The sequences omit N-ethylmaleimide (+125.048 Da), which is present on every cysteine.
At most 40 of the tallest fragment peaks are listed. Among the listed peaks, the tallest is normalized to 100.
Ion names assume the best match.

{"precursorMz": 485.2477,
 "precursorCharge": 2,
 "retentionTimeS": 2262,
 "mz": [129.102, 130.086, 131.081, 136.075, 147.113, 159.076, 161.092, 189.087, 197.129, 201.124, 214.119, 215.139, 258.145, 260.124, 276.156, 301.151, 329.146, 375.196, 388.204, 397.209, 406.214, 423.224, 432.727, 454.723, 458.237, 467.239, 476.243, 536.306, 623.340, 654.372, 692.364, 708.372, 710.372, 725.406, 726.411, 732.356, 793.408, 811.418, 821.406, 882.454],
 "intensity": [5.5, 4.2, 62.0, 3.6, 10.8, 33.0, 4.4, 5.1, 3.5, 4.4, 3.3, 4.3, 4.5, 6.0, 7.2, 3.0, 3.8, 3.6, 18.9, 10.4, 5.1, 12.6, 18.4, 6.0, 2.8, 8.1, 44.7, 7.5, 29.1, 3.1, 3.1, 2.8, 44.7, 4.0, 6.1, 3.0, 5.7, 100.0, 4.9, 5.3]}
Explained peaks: y7 at 811.418; a2 at 131.081; precursor-18^2 at 476.243; y6 at 710.372; b2 at 159.076; y5 at 623.340; y8-18^2 at 432.727; y3 at 423.224; y1 at 147.113; y7-18^2 at 397.209; y4 at 536.306; y2 at 276.156; b3 at 260.124; y7-18 at 793.408; y1-18 at 129.102; y8 at 882.454; int(TS) at 189.087; y7^2 at 406.214; y2-18 at 258.145; int(SL) at 201.124; int(TS-28) at 161.092; y1-17 at 130.086; b4-18 at 329.146; y6-18 at 692.364
Proposed sequence: SATSSLFEK
How sure: very high, 99%
Mass error: -0.6 ppm; Matched intensity: 84%

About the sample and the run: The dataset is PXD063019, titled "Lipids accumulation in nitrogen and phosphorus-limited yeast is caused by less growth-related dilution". The study's record names Yarrowia lipolytica and Rhodotorula toruloides. The sample: strain: IFO0880; material: cells; method: label-free data-dependent acquisition, Orbitrap Fusion Lumos. Cleavage enzyme: trypsin. Fragmentation: HCD.